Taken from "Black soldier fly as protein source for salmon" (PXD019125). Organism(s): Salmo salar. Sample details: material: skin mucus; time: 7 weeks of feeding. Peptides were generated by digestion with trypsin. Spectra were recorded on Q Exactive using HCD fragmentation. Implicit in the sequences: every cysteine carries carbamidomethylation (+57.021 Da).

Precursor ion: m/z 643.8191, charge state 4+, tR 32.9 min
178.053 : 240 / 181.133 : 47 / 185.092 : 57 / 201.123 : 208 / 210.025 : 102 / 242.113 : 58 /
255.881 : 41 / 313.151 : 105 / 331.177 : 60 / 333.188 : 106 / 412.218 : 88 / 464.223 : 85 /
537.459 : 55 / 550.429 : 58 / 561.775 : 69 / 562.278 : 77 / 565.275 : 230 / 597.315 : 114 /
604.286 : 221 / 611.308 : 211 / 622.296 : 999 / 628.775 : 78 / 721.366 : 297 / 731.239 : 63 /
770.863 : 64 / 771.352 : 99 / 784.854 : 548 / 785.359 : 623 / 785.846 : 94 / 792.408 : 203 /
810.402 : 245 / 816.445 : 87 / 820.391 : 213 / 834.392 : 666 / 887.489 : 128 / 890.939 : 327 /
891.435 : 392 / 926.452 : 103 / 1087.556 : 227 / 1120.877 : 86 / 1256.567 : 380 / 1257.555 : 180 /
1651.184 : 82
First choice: TTEDPGRSAGFHPSGAVLAVGTMTGR
Probability correct: 0.90
Other possibilities: none found
Mods: none; Chemical formula: C108H174N34O37S; Theoretical neutral mass: 2571.2500 Da; Intensity explained: 65%; Cleavages seen: 9 of 25; Neutral mass: 2571.247 Da; Order not shown by the fragments: T1-H12, P13-A16, T24-R26
Peak annotations:
| m/z | ion |
|---|---|
| 333.188 | y3+ |
| 464.223 | y4+ |
| 565.275 | y5+ |
| 622.296 | y6+ |
| 721.366 | y7+ |
| 792.408 | y8+ |
| 1256.567 | b12+ |
| 784.854 | b16++ |
| 834.392 | b17++ |
| 890.939 | b18++ |
| 926.452 | b19++ |
| 604.286 | y6-H2O+ |
| 185.092 | b2-H2O+ |
| 242.113 | int(PSG) |
| 313.151 | int(PSGA) |
| 412.218 | int(PSGAV) |
| 785.359 | b16++ M+1 |
| 891.435 | b18++ M+1 |